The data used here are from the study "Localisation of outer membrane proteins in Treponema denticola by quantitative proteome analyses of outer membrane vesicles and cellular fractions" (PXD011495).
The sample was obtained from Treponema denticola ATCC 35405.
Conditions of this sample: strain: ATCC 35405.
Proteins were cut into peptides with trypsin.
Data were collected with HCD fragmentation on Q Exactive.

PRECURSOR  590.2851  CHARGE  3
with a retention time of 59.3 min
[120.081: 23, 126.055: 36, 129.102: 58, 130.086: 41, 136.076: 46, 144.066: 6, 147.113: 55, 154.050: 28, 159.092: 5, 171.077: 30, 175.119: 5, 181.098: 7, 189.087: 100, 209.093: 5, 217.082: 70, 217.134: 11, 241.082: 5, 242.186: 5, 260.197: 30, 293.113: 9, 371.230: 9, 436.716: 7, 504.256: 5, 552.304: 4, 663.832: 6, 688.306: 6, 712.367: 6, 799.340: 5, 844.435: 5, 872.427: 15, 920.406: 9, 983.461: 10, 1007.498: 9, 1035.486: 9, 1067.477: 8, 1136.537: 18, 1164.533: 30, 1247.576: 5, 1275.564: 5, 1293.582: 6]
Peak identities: {"147.113": "y1 +K", "260.197": "y2 +I", "552.304": "y4 +YE", "663.832": "y11²⁺", "712.367": "y12²⁺ +P", "217.082": "b2 +SE", "129.102": "y1-H2O", "130.086": "y1-NH3", "242.186": "y2-H2O", "371.230": "y3-H2O", "189.087": "a2", "293.113": "int. YE", "688.306": "int. PFGDRD", "120.081": "F immonium", "136.076": "Y immonium"}
Sequences that fit:
1) SEEPFGDRDLAYEIK: high, 90%
Mods: none
Calculated mass: 1767.8315 Da
Mass error: +1.1 ppm
Matched intensity: 62%
Backbone bonds with an ion: 6 of 14
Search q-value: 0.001
From protein: Small ribosomal subunit protein bS6 (rpsF, Q73M32)
Protein positions: 37-51
Organism: Treponema denticola
Measured neutral mass: 1767.833 Da
Residues whose order the peaks leave open: S1-E2, F5-A11, Y12-E13